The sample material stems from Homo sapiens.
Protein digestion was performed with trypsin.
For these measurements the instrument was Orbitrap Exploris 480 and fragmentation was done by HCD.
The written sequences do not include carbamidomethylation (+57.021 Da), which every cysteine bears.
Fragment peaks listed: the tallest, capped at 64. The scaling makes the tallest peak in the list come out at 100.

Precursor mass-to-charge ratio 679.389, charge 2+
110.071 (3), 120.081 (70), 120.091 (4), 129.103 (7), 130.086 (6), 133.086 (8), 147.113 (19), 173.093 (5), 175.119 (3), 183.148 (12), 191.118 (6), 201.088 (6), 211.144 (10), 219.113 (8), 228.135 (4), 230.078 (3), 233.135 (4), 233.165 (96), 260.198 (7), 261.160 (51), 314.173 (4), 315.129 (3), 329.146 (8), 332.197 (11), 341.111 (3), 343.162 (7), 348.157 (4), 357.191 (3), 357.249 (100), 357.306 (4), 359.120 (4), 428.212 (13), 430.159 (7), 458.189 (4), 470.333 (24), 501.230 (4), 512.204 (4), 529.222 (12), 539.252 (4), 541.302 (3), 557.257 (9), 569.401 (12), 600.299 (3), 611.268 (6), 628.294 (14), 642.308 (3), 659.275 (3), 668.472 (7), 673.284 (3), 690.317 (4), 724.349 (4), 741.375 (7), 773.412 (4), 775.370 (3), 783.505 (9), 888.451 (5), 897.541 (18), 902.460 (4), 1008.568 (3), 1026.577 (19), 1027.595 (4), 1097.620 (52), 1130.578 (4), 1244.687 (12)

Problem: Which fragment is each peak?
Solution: y1 +K at 147.11, y2 +L at 260.20, y3 +P at 357.25, y4 +I at 470.33, y5 +V at 569.40, y6 +V at 668.47, y7 +D at 783.51, y8 +N at 897.54, y9 +E at 1026.58, y10 +A at 1097.62, y11 +F at 1244.69, b2 +IF at 261.16, b3 +A at 332.20, b6 +END at 690.32, b8 +VV at 888.45, y1-H2O at 129.10, y1-NH3 at 130.09, y9-H2O at 1008.57, b6-NH3 at 673.28, a2 at 233.17, internal AE-CO at 173.09, internal IP-CO at 183.15, internal FA-CO at 191.12, internal AE at 201.09, internal IP at 211.14, internal FA at 219.11, internal ND at 230.08, internal DVV at 314.17, internal AEN at 315.13, internal NDV at 329.15, internal END-H2O at 341.11, internal FAE at 348.16, internal END at 359.12, internal NDVV at 428.21, internal AEND at 430.16, internal ENDV at 458.19, F immonium at 120.08

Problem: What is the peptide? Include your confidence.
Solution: IFAENDVVIPLK
Probability: 99%
Next best: -